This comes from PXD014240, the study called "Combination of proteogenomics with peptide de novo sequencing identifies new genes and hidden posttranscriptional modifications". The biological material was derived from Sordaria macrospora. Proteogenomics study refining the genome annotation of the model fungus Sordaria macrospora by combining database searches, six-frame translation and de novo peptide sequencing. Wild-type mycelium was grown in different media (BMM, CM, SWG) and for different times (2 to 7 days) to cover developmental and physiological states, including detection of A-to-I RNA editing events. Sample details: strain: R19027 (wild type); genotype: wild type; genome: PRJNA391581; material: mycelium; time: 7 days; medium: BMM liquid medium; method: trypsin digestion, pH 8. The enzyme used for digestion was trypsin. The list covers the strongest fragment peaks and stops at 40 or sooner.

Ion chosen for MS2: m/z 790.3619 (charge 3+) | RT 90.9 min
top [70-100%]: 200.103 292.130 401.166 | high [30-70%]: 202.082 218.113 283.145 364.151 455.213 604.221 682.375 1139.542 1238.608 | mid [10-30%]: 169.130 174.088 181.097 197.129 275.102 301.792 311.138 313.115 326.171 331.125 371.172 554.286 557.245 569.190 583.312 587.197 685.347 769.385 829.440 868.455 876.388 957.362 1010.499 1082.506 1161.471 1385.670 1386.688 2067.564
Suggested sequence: NSESGEPSWWKPVEEVFYQA
Reliability: 0.60
Close rivals: none of these (confidence 0.40)
Annotated peaks: 174.09 a2 | 200.10 y2-H2O | 202.08 b2 | 218.11 y2 | 313.12 b3-H2O | 326.17 int. PVE | 331.13 b3 | 364.15 y3-NH3 | 371.17 int. PSW | 455.21 int. PVEE | 554.29 int. PVEEV | 587.20 b6-NH3 | 604.22 b6 | 685.35 int. PSWWK | 957.36 b9-NH3